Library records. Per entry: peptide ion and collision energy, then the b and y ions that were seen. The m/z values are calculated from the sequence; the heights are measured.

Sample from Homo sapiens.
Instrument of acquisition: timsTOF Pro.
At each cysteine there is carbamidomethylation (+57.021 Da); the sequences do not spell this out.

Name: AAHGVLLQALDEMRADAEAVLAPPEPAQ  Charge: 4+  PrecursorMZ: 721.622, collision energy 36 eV
315.166 [54] y3
337.162 [51] b4
436.230 [53] b5
549.314 [92] b6
638.314 [58] y6
662.398 [28] b7
709.352 [63] y7
790.457 [33] b8
861.494 [64] b9
881.949 [38] b17 2+
946.470 [48] b18 2+
981.989 [7] b19 2+
1031.523 [100] b20 2+

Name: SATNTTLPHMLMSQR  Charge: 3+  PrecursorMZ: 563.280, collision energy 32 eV
390.210 [76] y3
451.720 [86] y7 2+
500.247 [100] y8 2+
521.250 [52] y4
556.789 [49] y9 2+
634.334 [84] y5
657.836 [77] y11 2+
714.858 [38] y12 2+
765.375 [87] y6
765.382 [25] y13 2+
902.434 [24] y7
999.486 [39] y8
1314.666 [12] y11

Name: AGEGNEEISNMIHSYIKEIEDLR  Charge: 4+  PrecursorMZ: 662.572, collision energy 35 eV
288.203 [52] y2
403.230 [52] y3
429.173 [44] b5
508.293 [7] y8 2+
532.273 [84] y4
558.215 [28] b6
633.340 [61] y10 2+
645.357 [33] y5
687.258 [40] b7
701.870 [100] y11 2+
758.412 [87] y12 2+
774.399 [44] y6
902.494 [52] y7
924.470 [87] y15 2+
981.012 [63] y16 2+
1178.642 [57] y9

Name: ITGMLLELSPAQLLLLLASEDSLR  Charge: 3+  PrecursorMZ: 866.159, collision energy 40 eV
490.262 [64] y4
516.285 [62] b5
629.369 [87] b6
706.337 [62] y6
777.374 [46] y7
871.496 [100] b8
890.458 [89] y8
1003.542 [75] y9
1116.626 [60] y10

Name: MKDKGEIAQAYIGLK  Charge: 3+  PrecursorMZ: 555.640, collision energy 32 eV
252.136 [71] b4 2+
260.197 [59] y2
345.168 [55] b6 2+
430.302 [100] y4
593.366 [44] y5
664.403 [70] y6
689.329 [86] b6
703.361 [71] b13 2+
703.388 [71] y13 2+
767.435 [67] y14 2+
792.461 [65] y7
802.413 [73] b7
863.499 [77] y8
873.450 [23] b8
976.583 [51] y9
1072.546 [35] b10

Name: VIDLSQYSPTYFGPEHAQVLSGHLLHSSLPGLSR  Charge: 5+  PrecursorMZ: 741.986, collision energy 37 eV
529.309 [22] y5
642.393 [69] y6
656.361 [74] b6
816.457 [57] y8
819.425 [34] b7
936.526 [100] y18 2+
953.516 [64] y9
1066.600 [7] y10
1220.148 [66] y23 2+

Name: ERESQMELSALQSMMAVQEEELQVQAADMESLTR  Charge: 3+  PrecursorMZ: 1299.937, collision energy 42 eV
389.251 [81] y3
476.283 [100] y4
851.393 [75] y7
988.965 [12] y17 2+
993.467 [51] y9
1003.451 [52] b8
1121.526 [90] y10

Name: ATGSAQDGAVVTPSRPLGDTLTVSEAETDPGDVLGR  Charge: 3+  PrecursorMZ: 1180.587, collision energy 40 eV
444.293 [74] y4
631.268 [51] b7
713.394 [100] y7
828.421 [66] y8
858.395 [48] b10
890.945 [92] b19 2+
929.469 [84] y9
1058.511 [12] y10
1241.625 [96] y24 2+